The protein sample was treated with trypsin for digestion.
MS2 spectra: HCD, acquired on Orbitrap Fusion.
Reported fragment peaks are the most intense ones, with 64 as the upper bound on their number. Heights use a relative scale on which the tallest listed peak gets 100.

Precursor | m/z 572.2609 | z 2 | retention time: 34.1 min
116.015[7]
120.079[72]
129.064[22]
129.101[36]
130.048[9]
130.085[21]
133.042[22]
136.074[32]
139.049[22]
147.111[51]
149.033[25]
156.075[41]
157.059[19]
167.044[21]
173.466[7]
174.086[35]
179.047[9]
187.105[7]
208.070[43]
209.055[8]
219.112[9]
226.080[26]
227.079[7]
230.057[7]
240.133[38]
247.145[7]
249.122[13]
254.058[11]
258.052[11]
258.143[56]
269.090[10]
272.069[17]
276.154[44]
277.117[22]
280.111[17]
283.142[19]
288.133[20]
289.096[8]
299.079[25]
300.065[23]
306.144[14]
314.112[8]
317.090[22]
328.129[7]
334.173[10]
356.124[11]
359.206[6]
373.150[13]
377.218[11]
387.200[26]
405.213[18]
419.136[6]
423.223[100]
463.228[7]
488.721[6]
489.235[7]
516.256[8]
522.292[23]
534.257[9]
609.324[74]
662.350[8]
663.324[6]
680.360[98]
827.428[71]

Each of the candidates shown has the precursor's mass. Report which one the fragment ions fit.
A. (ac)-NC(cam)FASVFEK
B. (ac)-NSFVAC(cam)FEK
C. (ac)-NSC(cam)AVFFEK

A
Looking at matched b and y ions, we get 9 for A, 4 for B and 4 for C.

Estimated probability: 0.90
Identified fragments:
ion	m/z
immonium F	120.079
a1	129.064
y1-H2O	129.101
y1-NH3	130.085
immonium C(cam)	133.042
y1	147.111
b1	157.059
int FA	219.112
int VF	247.145
int FE-CO	249.122
y2-H2O	258.143
y2	276.154
int FE	277.117
int FAS-H2O	288.133
a2	289.096
b2-H2O	299.079
b2-NH3	300.065
int FAS	306.144
b2	317.090
int SVF	334.173
y3-H2O	405.213
y3	423.223
y4	522.292
y5	609.324
y6-H2O	662.350
y6	680.360
y7	827.428